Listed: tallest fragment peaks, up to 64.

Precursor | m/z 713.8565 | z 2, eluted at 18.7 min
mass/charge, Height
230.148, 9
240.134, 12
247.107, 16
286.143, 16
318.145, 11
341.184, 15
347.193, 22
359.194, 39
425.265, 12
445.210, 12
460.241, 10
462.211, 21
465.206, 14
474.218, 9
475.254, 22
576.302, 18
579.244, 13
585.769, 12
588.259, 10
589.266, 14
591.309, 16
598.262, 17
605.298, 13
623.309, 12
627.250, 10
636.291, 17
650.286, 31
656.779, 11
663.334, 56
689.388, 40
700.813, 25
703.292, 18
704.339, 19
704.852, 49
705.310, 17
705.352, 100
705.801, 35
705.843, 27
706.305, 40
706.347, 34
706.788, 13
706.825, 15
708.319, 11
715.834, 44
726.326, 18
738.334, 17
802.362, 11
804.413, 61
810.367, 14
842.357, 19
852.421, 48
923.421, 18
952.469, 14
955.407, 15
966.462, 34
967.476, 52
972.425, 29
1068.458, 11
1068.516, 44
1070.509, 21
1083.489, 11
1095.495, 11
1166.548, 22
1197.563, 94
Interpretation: TKETYDLTQAEK [0.99]
Molecular formula: C61H99N15O24; Theoretical neutral mass: 1425.6987 Da; Precursor mass error: -0.2 ppm; Cleavages seen: 9 of 11; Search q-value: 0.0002; Observed mass: 1425.698 Da; Order not fixed by the main ion series: A10-K12
Peaks accounted for: b2 (230.148) | b3-H2O (341.184) | y3 (347.193) | b3 (359.194) | b4 (460.241) | y4 (475.254) | y5 (576.302) | b5-H2O (605.298) | b5 (623.309) | y11++ (663.334) | y6 (689.388) | precursor-H2O++ (704.852) | precursor-NH3++ (705.352) | b6 (738.334) | y7 (804.413) | b8 (952.469) | y8 (967.476) | y9 (1068.516) | y10 (1197.563)

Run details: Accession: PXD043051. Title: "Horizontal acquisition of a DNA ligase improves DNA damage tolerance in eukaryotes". Sample: Adineta vaga. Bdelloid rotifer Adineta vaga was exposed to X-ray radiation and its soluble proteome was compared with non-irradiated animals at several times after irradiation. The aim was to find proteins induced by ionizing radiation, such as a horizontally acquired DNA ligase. Conditions of this sample: material: whole animal soluble protein extract. The peptides come from proteins digested with trypsin. Instrument: timsTOF Pro.